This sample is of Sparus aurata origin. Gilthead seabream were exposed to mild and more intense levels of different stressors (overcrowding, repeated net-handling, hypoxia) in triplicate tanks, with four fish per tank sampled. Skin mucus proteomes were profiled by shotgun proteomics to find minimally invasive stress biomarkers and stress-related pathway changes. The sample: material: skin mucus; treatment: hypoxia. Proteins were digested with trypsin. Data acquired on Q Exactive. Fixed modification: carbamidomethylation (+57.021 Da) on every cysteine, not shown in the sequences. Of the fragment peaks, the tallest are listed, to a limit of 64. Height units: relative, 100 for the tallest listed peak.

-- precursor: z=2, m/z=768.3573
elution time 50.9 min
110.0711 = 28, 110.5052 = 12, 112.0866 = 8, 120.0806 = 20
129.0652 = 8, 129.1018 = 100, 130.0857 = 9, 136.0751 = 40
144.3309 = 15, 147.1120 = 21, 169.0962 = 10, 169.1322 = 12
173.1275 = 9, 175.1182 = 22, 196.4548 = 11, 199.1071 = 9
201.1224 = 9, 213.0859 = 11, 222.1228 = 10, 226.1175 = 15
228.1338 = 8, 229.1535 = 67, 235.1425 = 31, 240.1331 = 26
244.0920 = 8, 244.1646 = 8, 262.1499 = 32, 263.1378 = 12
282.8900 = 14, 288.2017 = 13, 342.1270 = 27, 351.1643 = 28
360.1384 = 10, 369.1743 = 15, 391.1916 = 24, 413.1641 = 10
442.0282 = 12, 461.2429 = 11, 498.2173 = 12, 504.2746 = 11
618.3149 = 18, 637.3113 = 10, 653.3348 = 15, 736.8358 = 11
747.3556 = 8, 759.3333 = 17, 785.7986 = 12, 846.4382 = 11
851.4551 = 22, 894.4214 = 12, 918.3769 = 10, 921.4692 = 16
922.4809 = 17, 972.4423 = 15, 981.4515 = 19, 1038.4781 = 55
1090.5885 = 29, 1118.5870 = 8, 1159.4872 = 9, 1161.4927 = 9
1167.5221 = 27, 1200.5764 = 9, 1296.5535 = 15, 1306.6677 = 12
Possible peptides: {"[Gln->pyro-Glu]-QKEEGSFENIESR": 0.90}
Modifications: cyclisation to pyroglutamate on the N-terminus | Matched intensity: 34% | Bond coverage: 11 of 12 | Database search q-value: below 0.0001 | From protein: Uncharacterized protein (A0A671YKG0) | Organism: Sparus aurata
Annotated peaks: 112.09 (Imm-R-NH3); 120.08 (Imm-F); 175.12 (y1); 222.12 (b2-H2O); 240.13 (b2); 262.15 (y2); 351.16 (b3-H2O); 369.17 (b3); 391.19 (y3); 498.22 (b4); 504.27 (y4); 618.31 (y5); 747.36 (y6); 759.33 (p-H2O(2+)); 894.42 (y7); 918.38 (b8); 981.45 (y8); 1038.48 (y9); 1167.52 (y10); 1296.55 (y11)